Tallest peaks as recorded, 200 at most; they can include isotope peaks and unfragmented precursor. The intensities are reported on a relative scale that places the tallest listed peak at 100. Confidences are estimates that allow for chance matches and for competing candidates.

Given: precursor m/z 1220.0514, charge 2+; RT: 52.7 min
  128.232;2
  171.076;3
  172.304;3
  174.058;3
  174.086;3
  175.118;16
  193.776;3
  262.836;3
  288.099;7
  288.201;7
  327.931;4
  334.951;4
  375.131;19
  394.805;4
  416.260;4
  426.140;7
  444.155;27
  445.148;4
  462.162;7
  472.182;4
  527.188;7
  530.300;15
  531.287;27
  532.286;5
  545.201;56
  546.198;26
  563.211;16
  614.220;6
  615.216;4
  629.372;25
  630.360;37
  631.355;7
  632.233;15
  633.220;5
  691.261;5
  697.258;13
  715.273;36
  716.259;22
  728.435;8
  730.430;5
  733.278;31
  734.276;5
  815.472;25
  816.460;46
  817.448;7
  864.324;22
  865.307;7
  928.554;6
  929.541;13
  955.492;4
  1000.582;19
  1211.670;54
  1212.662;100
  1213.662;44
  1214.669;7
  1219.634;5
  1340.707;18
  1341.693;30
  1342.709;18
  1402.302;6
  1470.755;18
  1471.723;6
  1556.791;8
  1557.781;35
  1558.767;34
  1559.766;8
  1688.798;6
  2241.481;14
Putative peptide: [+43.0058]-MNSSTSTMSEEPDALSVVNQLR, probability 0.99
Modified residues: carbamylation on the N-terminus; Formula: C97H163N29O40S2; Share of listed intensity explained: 19%; Protein: Armadillo repeat-containing protein 1 (ARMC1, Q9NVT9); Stretches of unproven order: M1-M8, S9-E10, P12-A14
Peak labels: 1211.670 y11, 815.472 y7, 629.372 y5, 1340.707 y12, 175.118 y1, 530.300 y4, 1556.791 y14, 728.435 y6, 288.201 y2, 865.307 b8-H2O, 928.554 y8, 633.220 b6-H2O, 445.148 b4-H2O, 416.260 y3

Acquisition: Biological source: Homo sapiens. Enzymatic digestion was performed using trypsin. Frag. method: HCD.